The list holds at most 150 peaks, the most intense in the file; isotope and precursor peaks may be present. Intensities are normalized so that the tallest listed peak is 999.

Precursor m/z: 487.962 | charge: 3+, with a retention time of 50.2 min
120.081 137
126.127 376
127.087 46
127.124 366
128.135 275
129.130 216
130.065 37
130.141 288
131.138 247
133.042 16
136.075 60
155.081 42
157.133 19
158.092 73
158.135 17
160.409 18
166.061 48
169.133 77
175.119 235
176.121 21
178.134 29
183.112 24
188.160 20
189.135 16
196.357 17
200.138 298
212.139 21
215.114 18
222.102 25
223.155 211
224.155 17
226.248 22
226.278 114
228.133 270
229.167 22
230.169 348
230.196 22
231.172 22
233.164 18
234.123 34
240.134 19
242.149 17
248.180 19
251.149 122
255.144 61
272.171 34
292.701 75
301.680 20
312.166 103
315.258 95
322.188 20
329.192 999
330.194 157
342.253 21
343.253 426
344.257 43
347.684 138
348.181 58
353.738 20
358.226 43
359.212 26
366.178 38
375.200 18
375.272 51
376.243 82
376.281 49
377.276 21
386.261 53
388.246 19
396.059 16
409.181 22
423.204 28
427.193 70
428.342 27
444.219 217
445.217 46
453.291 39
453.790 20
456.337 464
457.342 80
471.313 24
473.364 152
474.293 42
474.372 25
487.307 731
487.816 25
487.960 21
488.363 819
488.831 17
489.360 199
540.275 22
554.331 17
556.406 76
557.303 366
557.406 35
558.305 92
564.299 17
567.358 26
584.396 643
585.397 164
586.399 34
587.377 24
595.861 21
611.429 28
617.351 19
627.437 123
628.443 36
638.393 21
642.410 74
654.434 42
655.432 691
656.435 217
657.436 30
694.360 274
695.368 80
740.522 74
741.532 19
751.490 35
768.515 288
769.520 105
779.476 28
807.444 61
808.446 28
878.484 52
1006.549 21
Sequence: [+229.1629]-LLQALHIDGPR - confident
Monoisotopic mass: 1460.8666 Da
Matched intensity: 68%
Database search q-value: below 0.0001
Protein match: Midasin (MDN1, Q9NU22)
Ions assigned:
* 126.13 = reporter
* 127.09 = internal GP-28
* 127.12 = reporter
* 128.14 = reporter
* 129.13 = reporter
* 130.14 = reporter
* 131.14 = reporter
* 155.08 = internal GP
* 158.09 = y1-17
* 175.12 = y1
* 176.12 = y1 iso1
* 223.16 = internal LH-28
* 230.17 = intact tag
* 231.17 = intact tag iso1
* 242.15 = internal LQ
* 251.15 = internal LH
* 255.14 = y2-17
* 272.17 = y2
* 312.17 = y3-17
* 315.26 = a1
* 322.19 = internal ALH
* 329.19 = y3
* 330.19 = y3 iso1
* 343.25 = b1
* 344.26 = b1 iso1
* 347.68 = y6^2
* 366.18 = internal HID
* 427.19 = y4-17
* 428.34 = a2
* 444.22 = y4
* 453.29 = b6^2
* 453.79 = b6^2 iso1
* 456.34 = b2
* 457.34 = b2 iso1
* 487.96 = parent^3
* 540.28 = y5-17
* 556.41 = a3
* 557.30 = y5
* 557.41 = a3 iso1
* 558.31 = y5 iso1
* 584.40 = b3
* 585.40 = b3 iso1
* 586.40 = b3 iso2
* 595.86 = b9^2
* 627.44 = a4
* 628.44 = a4 iso1
* 655.43 = b4
* 656.44 = b4 iso1
* 657.44 = b4 iso2
* 694.36 = y6
* 695.37 = y6 iso1
* 740.52 = a5
* 741.53 = a5 iso1
* 751.49 = b5-17
* 768.52 = b5
* 769.52 = b5 iso1
* 807.44 = y7
* 808.45 = y7 iso1
* 878.48 = y8
* 1006.55 = y9

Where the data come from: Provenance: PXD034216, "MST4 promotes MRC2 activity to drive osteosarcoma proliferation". Sample source (organism): Homo sapiens. Sample details: strain: SaOS-2; material: osteosarcoma cells; tmt mix: MST4 overexpression and empty vector control, three replicates each. Enzyme used for proteolysis: trypsin. The measurements used Orbitrap Fusion as the mass spectrometer and HCD for fragmentation.